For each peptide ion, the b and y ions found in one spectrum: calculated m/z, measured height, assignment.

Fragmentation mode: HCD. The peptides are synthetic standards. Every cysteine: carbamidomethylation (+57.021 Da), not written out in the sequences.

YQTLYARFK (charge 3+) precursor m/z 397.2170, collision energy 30
147.113 <153> <y1>
292.129 <99> <b2>
294.181 <28> <y2>
342.695 <188> <y5(2+)>
399.237 <86> <y6(2+)>
449.761 <51> <y7(2+)>
450.282 <132> <y3>
521.319 <513> <y4>
684.383 <999> <y5>
797.467 <173> <y6>
898.515 <17> <y7>

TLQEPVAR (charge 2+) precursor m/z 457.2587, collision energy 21
175.119 <28> <y1>
215.139 <477> <b2>
221.642 <73> <y4(2+)>
246.156 <27> <y2>
343.198 <132> <b3>
345.224 <13> <y3>
350.193 <555> <y6(2+)>
406.735 <99> <y7(2+)>
442.277 <411> <y4>
472.240 <102> <b4>
571.320 <389> <y5>
699.378 <999> <y6>

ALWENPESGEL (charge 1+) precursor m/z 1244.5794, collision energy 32
185.128 <34> <b2>
371.208 <101> <b3>
405.198 <78> <y4>
631.293 <999> <y6>
745.336 <65> <y7>
840.389 <47> <b7>
1060.458 <36> <y9>

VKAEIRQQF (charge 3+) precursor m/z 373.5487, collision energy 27
166.086 <999> <y1>
214.629 <33> <b4(2+)>
228.171 <341> <b2>
299.208 <49> <b3>
349.221 <290> <b6(2+)>
410.719 <59> <y6(2+)>
413.251 <371> <b7(2+)>
428.250 <364> <b4>
477.280 <176> <b8(2+)>
510.285 <64> <y8(2+)>
578.305 <48> <y4>
697.436 <63> <b6>

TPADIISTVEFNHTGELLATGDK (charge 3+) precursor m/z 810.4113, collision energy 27
147.113 <62> <y1>
199.108 <308> <b2>
262.140 <31> <y2>
270.145 <221> <b3>
319.161 <112> <y3>
385.172 <525> <b4>
420.209 <153> <y4>
452.243 <18> <y9(2+)>
491.246 <145> <y5>
498.256 <420> <b5>
571.296 <87> <y11(2+)>
604.330 <56> <y6>
611.340 <171> <b6>
628.318 <48> <y12(2+)>
698.372 <40> <b7>
701.852 <109> <y13(2+)>
713.354 <63> <b13(2+)>
717.414 <60> <y7>
763.878 <72> <b14(2+)>
766.373 <129> <y14(2+)>
792.389 <13> <b15(2+)>
799.420 <31> <b8>
815.907 <138> <y15(2+)>
846.457 <21> <y8>
856.910 <40> <b16(2+)>
866.431 <227> <y16(2+)>
898.488 <18> <b9>
903.478 <200> <y9>
909.947 <938> <y17(2+)>
913.452 <27> <b17(2+)>
966.489 <999> <y18(2+)>
969.994 <9> <b18(2+)>
1004.526 <203> <y10>
1005.513 <96> <b19(2+)>
1023.031 <290> <y19(2+)>
1027.531 <43> <b10>
1080.545 <360> <y20(2+)>
1116.063 <411> <y21(2+)>
1141.585 <86> <y11>
1142.061 <8> <b22(2+)>
1164.589 <56> <y22(2+)>
1174.599 <12> <b11>
1255.628 <55> <y12>
1288.642 <16> <b12>
1402.696 <51> <y13>
1531.739 <47> <y14>
1731.855 <12> <y16>
1818.887 <7> <y17>

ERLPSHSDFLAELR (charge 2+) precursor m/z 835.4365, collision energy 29
175.119 <641> <y1>
286.151 <338> <b2>
288.203 <999> <y2>
399.235 <162> <b3>
417.246 <38> <y3>
461.723 <147> <b8(2+)>
488.283 <42> <y4>
535.257 <139> <b9(2+)>
544.280 <102> <y9(2+)>
591.799 <116> <b10(2+)>
627.317 <159> <b11(2+)>
636.323 <216> <y11(2+)>
691.839 <177> <b12(2+)>
692.865 <123> <y12(2+)>
720.379 <36> <b6>
748.435 <607> <y6>
770.915 <568> <y13(2+)>
863.462 <37> <y7>
922.438 <686> <b8>
950.494 <143> <y8>
1087.553 <50> <y9>
1174.585 <100> <y10>
1253.627 <140> <b11>
1271.638 <363> <y11>
1382.670 <435> <b12>
1384.722 <215> <y12>
1495.754 <105> <b13>

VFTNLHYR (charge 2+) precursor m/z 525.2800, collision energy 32
175.119 <108> <y1>
247.144 <194> <b2>
294.666 <9> <y4(2+)>
338.182 <145> <y2>
348.192 <25> <b3>
351.688 <57> <y5(2+)>
402.212 <210> <y6(2+)>
475.241 <275> <y3>
475.746 <238> <y7(2+)>
575.319 <7> <b5>
588.325 <187> <y4>
702.368 <313> <y5>
712.378 <16> <b6>
803.416 <999> <y6>
950.484 <257> <y7>

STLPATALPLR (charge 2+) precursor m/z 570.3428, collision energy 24
175.119 <5> <y1>
189.087 <50> <b2>
288.203 <1> <y2>
302.171 <27> <b3>
335.716 <2> <y6(2+)>
371.235 <3> <y7(2+)>
385.256 <61> <y3>
399.224 <9> <b4>
419.761 <999> <y8(2+)>
470.261 <9> <b5>
476.303 <206> <y9(2+)>
498.340 <45> <y4>
526.827 <1> <y10(2+)>
569.377 <51> <y5>
571.309 <7> <b6>
642.346 <6> <b7>
670.425 <80> <y6>
741.462 <48> <y7>
755.430 <5> <b8>
838.515 <479> <y8>
951.599 <18> <y9>

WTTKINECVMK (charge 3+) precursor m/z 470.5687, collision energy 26
147.113 <169> <y1>
269.130 <13> <y4(2+)>
278.153 <94> <y2>
288.134 <44> <b2>
377.222 <37> <y3>
437.227 <11> <b7(2+)>
511.262 <176> <y8(2+)>
537.252 <89> <y4>
561.786 <486> <y9(2+)>
612.310 <999> <y10(2+)>
632.297 <280> <b10(2+)>
666.295 <76> <y5>
780.338 <233> <y6>
893.422 <208> <y7>
1021.517 <52> <y8>

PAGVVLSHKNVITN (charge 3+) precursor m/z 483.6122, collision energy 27
133.061 <861> <y1>
169.097 <271> <b2>
226.119 <128> <b3>
234.108 <999> <y2>
325.187 <265> <b4>
347.193 <45> <y3>
381.219 <30> <b8(2+)>
413.233 <62> <y7(2+)>
424.255 <236> <b5>
445.266 <50> <b9(2+)>
456.749 <49> <y8(2+)>
502.288 <176> <b10(2+)>
513.291 <27> <y9(2+)>
537.340 <94> <b6>
551.822 <560> <b11(2+)>
562.825 <47> <y10(2+)>
608.364 <378> <b12(2+)>
612.359 <13> <y11(2+)>
624.372 <28> <b7>
640.870 <239> <y12(2+)>
658.888 <147> <b13(2+)>
676.388 <230> <y13(2+)>
688.399 <37> <y6>
761.430 <19> <b8>
825.458 <27> <y7>
889.525 <10> <b9>
912.490 <39> <y8>
1003.568 <8> <b10>
1025.574 <14> <y9>
1102.637 <17> <b11>
1124.642 <4> <y10>